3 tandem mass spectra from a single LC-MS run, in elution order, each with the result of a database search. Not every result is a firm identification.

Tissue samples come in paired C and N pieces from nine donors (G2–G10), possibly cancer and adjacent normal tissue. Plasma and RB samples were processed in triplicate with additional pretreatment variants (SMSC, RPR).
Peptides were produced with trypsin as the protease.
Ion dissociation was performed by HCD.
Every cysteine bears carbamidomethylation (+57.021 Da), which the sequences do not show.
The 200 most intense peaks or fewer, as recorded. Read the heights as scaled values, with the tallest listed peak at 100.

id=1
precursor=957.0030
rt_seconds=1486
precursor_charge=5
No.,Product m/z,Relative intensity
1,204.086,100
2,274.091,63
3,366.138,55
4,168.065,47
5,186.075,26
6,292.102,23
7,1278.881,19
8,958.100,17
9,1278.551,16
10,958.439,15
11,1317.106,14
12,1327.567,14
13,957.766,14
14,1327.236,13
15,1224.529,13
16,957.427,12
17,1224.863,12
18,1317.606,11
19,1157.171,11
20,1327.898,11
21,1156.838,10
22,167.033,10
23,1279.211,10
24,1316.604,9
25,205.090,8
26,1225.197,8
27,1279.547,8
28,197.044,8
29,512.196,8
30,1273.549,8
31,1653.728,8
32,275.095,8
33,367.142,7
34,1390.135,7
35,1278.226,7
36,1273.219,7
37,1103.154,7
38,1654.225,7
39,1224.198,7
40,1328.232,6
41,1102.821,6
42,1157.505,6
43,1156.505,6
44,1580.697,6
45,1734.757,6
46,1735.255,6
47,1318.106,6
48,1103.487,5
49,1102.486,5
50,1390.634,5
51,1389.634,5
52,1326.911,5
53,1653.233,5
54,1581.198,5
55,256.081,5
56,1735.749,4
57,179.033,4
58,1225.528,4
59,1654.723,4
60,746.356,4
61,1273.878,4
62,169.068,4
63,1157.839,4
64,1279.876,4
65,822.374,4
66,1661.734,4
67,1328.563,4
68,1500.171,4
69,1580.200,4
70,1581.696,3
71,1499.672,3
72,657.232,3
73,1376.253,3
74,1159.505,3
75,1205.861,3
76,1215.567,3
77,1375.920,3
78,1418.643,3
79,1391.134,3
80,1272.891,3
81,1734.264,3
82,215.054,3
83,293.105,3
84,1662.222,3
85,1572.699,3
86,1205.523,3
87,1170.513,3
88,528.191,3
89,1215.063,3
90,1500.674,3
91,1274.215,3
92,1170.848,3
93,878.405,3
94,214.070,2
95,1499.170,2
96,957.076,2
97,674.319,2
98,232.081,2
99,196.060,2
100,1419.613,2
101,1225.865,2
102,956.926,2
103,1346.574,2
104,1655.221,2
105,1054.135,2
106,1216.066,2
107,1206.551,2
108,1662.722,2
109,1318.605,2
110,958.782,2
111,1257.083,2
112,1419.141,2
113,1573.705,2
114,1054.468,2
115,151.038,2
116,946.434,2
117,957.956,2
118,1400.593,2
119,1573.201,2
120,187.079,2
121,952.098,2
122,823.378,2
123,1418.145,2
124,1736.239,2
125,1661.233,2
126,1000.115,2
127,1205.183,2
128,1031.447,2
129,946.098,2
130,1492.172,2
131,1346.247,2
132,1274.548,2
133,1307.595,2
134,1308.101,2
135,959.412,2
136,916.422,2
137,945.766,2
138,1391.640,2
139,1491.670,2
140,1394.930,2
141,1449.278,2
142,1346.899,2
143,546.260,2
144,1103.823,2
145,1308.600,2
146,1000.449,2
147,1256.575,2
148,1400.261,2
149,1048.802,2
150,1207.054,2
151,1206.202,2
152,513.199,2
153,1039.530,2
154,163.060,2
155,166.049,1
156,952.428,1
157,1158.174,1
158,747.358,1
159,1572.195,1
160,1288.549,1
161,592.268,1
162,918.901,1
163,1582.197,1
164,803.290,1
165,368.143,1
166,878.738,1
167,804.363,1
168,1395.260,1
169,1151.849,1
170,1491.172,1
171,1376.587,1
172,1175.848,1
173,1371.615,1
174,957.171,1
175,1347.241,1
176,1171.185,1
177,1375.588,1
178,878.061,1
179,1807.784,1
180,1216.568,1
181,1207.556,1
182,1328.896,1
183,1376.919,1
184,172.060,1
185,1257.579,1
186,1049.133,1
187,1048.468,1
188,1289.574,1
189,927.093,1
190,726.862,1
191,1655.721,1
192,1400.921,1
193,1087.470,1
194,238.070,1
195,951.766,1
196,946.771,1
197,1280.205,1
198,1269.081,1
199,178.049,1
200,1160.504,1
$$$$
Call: not identified

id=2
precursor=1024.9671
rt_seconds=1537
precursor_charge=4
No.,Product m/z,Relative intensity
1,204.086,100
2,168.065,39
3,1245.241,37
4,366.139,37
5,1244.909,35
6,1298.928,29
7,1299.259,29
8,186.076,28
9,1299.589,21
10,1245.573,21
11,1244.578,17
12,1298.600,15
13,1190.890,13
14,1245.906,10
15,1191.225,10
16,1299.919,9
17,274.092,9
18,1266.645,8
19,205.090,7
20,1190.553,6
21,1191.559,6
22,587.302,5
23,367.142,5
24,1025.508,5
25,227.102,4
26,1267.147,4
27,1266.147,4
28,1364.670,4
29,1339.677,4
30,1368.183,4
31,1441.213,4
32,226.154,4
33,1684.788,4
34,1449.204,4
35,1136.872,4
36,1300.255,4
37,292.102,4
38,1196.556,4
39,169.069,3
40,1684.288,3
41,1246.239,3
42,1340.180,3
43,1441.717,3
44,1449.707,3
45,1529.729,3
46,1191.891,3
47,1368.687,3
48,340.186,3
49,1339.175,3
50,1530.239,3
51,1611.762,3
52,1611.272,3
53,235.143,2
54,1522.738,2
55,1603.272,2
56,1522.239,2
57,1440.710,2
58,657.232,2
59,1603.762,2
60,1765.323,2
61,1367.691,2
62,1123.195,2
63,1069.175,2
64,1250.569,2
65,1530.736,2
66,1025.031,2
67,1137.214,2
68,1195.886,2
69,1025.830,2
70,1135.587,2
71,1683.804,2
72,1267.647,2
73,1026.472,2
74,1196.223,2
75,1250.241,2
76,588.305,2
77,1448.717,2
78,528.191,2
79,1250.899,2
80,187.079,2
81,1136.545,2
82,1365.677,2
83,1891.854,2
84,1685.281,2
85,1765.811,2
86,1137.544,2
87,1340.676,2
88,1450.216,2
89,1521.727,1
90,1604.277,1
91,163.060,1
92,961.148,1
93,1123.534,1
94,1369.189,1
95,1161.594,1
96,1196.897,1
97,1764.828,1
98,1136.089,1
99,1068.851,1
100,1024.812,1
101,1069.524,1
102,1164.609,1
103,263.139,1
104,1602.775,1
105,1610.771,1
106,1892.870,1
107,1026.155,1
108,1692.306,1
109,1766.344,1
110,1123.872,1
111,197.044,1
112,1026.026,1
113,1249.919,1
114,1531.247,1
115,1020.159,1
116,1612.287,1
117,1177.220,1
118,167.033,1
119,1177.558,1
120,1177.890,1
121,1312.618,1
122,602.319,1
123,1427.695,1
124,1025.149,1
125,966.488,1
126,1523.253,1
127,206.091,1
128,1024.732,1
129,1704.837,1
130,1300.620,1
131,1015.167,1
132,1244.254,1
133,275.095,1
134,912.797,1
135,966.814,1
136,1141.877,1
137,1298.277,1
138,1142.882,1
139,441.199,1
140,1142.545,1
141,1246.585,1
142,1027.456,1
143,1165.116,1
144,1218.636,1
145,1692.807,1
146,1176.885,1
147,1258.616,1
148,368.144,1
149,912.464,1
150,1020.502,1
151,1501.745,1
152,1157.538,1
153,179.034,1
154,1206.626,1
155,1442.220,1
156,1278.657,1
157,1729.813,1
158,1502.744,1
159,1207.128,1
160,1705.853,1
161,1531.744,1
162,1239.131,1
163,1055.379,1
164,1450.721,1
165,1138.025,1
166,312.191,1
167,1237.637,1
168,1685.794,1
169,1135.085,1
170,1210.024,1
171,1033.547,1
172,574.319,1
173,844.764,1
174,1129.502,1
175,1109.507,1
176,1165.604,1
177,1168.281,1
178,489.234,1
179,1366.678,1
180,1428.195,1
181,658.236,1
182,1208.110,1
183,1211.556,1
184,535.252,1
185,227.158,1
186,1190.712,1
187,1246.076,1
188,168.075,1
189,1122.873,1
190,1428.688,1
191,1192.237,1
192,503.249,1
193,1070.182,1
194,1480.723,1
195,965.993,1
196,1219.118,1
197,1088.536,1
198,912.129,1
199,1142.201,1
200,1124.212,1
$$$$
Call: none found

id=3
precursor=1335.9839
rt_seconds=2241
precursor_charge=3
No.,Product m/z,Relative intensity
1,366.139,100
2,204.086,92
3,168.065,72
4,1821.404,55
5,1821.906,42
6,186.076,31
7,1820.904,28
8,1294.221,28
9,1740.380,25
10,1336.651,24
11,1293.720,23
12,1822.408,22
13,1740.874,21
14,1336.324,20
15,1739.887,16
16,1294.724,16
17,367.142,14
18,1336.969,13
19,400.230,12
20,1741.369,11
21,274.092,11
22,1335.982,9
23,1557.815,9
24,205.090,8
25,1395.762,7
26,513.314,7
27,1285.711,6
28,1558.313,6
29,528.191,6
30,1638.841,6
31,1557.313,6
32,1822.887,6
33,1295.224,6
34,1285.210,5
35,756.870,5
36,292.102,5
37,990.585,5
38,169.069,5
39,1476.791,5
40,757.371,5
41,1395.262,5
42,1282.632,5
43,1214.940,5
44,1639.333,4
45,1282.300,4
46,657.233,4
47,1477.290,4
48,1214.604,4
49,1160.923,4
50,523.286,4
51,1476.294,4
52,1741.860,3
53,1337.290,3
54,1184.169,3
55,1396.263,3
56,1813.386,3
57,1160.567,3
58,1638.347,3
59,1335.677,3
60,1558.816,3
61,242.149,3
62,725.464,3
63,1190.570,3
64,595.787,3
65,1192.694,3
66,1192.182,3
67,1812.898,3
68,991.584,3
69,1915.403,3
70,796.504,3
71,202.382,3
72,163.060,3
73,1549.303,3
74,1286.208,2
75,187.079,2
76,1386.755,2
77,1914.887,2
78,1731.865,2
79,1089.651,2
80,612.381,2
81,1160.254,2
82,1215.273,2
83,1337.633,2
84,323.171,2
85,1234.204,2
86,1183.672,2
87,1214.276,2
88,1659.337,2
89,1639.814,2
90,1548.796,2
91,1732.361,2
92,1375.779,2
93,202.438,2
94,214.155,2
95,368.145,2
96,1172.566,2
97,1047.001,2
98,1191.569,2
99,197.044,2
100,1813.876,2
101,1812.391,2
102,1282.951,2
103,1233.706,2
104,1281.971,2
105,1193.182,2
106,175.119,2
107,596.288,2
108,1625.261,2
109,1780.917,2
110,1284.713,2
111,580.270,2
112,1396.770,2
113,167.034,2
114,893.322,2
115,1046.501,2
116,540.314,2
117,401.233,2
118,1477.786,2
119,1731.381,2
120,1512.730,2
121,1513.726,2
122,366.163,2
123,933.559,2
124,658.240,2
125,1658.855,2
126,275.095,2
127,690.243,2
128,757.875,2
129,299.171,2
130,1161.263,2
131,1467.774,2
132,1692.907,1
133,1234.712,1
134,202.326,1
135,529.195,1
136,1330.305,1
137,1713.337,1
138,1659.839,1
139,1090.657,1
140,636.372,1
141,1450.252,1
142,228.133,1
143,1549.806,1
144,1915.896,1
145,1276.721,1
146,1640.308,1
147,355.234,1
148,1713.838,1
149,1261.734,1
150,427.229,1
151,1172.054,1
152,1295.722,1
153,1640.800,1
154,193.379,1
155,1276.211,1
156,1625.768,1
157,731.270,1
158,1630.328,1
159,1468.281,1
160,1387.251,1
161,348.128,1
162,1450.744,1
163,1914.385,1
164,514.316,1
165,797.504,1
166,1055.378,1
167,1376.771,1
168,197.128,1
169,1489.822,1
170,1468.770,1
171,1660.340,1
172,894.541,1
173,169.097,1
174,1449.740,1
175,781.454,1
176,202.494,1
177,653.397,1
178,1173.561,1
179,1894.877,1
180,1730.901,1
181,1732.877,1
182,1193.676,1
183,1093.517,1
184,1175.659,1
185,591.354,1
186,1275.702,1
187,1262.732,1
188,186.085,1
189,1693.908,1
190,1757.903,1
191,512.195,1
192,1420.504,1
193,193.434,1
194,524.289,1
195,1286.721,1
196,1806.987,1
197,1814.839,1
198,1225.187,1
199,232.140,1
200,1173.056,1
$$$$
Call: QLINALQINNTAVGHALVLPAGR, glycosylated (about 1623 Da of glycan, composition uncertain) (0.90)
Explained peaks:
oxonium HexNAc-2H2O: 168.065
oxonium HexNAc-2H2O iso1: 169.069
internal-PA: 169.097
y1: 175.119
oxonium HexNAc-H2O: 186.076
oxonium HexNAc-H2O iso1: 187.079
oxonium HexNAc: 204.086
oxonium HexNAc iso1: 205.090
a2: 214.155
internal-IN: 228.133
b2: 242.149
internal-INA: 299.171
b3: 355.234
oxonium HexHexNAc: 366.139
oxonium HexHexNAc iso1: 367.142
oxonium HexHexNAc iso2: 368.145
y4: 400.230
y4 iso1: 401.233
internal-NALQ: 427.229
y5: 513.314
y5 iso1: 514.316
b5-NH3: 523.286
b5-NH3 iso1: 524.289
oxonium Hex2HexNAc: 528.191
oxonium Hex2HexNAc iso1: 529.195
b5: 540.314
y6: 612.381
b6-NH3: 636.372
y7: 725.464
y8: 796.504
y8 iso1: 797.504
b8: 894.541
y9: 933.559
y10: 990.585
y10 iso1: 991.584
y11: 1089.651
y11 iso1: 1090.657
Y0^2: 1192.182
y13: 1261.734
y13 iso1: 1262.732
Y1^2: 1293.720
Y1^2 iso1: 1294.221
Y1^2 iso2: 1294.724
Y1^2 iso3: 1295.224
p^3: 1335.982
p^3 iso1: 1336.324
p^3 iso2: 1336.651
y14: 1375.779
y14 iso1: 1376.771
Y2^2: 1395.262
Y2^2 iso1: 1395.762
Y2^2 iso2: 1396.263
Y2^2 iso3: 1396.770
Y3^2: 1476.294
Y3^2 iso1: 1476.791
Y3^2 iso2: 1477.290
Y3^2 iso3: 1477.786
y15: 1489.822
Y4^2: 1557.313
Y4^2 iso1: 1557.815
Y4^2 iso2: 1558.313
Y4^2 iso3: 1558.816
Y5^2: 1638.347
Y5^2 iso1: 1638.841
Y5^2 iso2: 1639.333